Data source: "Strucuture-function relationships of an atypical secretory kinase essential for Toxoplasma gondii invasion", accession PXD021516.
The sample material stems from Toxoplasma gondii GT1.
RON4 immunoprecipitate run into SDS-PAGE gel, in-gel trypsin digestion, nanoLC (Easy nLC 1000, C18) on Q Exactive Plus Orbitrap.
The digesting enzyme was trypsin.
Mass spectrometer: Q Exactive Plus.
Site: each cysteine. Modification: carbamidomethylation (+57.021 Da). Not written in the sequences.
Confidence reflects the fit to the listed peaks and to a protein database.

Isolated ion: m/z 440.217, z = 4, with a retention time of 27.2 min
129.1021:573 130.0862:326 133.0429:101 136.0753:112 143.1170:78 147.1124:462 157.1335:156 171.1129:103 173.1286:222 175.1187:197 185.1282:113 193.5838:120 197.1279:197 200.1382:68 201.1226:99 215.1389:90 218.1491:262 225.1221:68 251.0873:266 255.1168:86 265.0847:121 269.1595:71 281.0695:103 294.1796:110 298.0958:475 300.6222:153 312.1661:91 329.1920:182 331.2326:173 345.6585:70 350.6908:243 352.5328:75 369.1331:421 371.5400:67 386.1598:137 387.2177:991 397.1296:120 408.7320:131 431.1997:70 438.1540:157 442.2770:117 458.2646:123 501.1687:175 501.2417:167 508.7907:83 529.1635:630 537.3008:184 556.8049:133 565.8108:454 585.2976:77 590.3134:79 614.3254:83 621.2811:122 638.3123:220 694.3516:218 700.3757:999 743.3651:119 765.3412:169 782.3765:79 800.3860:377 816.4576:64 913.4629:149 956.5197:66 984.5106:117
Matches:
  CHACVGGTVVRDDIAK (99%)
Modified residues: only the fixed ones; Chemical formula: C71H120N24O24S2; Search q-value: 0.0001; Protein's organism: Toxoplasma gondii; Observed mass: 1756.839 Da; Stretches of unproven order: C1-H2, V10-D13
Marked peaks: [(147.11, "y1"), (218.15, "y2"), (331.23, "y3"), (816.46, "y7"), (408.73, "y7(2+)"), (458.26, "y8(2+)"), (508.79, "y9(2+)"), (537.30, "y10(2+)"), (565.81, "y11(2+)"), (298.10, "b2"), (369.13, "b3"), (529.16, "b4"), (265.08, "b4(2+)"), (129.10, "y1-H2O"), (130.09, "y1-NH3"), (200.14, "y2-H2O"), (201.12, "y2-NH3"), (556.80, "y11-H2O(2+)"), (133.04, "a1"), (501.17, "a4"), (157.13, "int(IA-CO)"), (185.13, "int(IA)")]